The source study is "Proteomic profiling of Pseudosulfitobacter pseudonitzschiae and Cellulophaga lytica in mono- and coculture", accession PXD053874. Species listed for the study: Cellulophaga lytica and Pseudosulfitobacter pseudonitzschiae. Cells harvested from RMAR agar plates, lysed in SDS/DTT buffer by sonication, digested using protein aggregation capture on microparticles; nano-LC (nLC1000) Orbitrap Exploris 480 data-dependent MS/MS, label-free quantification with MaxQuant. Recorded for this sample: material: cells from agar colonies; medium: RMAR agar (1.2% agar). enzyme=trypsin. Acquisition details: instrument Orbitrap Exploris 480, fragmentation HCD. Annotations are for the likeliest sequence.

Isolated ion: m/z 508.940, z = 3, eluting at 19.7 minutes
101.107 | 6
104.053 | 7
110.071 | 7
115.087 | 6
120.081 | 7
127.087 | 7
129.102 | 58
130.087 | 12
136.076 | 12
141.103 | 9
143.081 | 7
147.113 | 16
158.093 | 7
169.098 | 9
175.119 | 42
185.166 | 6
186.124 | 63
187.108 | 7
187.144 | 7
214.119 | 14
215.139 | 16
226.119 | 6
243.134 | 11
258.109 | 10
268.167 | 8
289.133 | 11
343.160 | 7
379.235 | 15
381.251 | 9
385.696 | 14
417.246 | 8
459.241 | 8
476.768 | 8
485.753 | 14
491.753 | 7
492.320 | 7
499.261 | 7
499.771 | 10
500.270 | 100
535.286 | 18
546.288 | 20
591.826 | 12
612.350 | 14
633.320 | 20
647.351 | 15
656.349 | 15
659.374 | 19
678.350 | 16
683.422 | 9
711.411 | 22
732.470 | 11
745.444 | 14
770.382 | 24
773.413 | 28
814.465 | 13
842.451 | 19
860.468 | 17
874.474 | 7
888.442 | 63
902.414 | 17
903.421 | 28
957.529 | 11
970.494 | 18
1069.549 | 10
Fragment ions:
| m/z | ion |
|---|---|
| 101.107 | imm. K |
| 110.071 | imm. H |
| 129.102 | y1-H2O |
| 130.087 | y1-NH3 |
| 147.113 | y1 |
| 186.124 | a2 |
| 214.119 | b2 |
| 343.160 | b3 |
| 385.696 | y7++ |
| 485.753 | y9++ |
| 535.286 | y10++ |
| 591.826 | y11++ |
| 633.320 | y6 |
| 647.351 | y12-H2O++ |
| 656.349 | y12++ |
| 770.382 | y7 |
| 874.474 | b8-H2O |
| 970.494 | y9 |
Possible sequences: {"NVEIVSIHTEGQAK": "firm"}
Calculated monoisotopic mass: 1523.7944 Da
Bond coverage: 7 of 13
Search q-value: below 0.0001
From protein: Acetyl-CoA hydrolase/transferase (Celly_2056, F0REA3)
Residues: 44-57
Species: Cellulophaga lytica
Order not fixed by the main ion series: N1-V2, S6-I7, T9-A13
Likely co-fragmented peptide: RDNILVMR, 2+, precursor 508.79. Ions: y1 175.119, b4 499.261, b5 612.350, b6 711.411, y6 745.444, b7 842.451, y7 860.468